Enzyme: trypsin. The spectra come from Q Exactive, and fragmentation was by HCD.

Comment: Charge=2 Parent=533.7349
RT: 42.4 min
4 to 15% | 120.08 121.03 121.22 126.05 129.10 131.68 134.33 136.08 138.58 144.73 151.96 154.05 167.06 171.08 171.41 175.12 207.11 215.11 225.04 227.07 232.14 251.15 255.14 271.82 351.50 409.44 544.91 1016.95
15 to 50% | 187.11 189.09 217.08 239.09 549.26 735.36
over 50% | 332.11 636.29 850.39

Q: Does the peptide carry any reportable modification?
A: No reportable modification.

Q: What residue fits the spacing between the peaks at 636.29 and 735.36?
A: That is a gap of 99.07, so it matches valine (V) (residue mass 99.07).

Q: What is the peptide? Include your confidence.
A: SEDVSWMGR, 0.99

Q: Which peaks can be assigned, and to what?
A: 636.29 (y5), 850.39 (y7), 332.11 (b3), 217.08 (b2), 189.09 (a2), 735.36 (y6), 549.26 (y4), 187.11 (internal-VS), 232.14 (y2), 215.11 (y2-NH3), 175.12 (y1)